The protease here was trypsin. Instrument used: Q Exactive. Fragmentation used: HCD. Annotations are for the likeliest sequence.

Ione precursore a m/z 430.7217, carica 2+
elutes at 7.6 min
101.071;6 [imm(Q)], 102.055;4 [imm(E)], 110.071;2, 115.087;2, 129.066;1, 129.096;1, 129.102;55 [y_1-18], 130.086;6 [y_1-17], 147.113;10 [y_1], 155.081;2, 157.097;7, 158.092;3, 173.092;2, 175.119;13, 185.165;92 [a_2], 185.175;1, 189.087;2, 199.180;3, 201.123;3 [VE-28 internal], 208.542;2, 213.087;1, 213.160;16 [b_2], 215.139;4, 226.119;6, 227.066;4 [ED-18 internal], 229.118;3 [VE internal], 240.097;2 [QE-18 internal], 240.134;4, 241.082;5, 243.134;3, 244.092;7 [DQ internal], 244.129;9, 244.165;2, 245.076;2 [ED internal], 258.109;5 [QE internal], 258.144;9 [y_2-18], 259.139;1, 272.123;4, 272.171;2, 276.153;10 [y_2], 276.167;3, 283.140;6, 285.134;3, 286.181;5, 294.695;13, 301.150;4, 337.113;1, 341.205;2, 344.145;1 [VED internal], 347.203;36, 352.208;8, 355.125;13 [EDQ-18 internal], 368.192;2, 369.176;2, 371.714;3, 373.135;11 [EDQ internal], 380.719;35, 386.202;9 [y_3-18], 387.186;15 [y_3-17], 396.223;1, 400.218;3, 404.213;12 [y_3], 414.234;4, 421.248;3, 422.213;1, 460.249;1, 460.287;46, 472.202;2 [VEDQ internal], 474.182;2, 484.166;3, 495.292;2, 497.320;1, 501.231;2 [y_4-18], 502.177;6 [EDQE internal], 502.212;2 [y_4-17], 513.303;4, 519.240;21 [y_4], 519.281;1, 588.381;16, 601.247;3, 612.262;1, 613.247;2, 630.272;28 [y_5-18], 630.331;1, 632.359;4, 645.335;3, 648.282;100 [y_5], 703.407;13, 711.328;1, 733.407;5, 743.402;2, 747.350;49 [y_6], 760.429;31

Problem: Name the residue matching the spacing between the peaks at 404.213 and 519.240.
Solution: Gap: 115.027 | Match: aspartate (D) | Residue mass: 115.027

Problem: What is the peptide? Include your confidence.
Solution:
* LVEDQEK - 99%
Probably mixed in: VGDKIATR (2+, m/z 430.25): b_2 (157.10), y_1 (175.12), b_3 (272.12), y_2 (276.17), y_3 (347.20), b_4 (400.22), y_4 (460.29), b_5 (513.30), y_5 (588.38), y_6 (703.41), y_7 (760.43)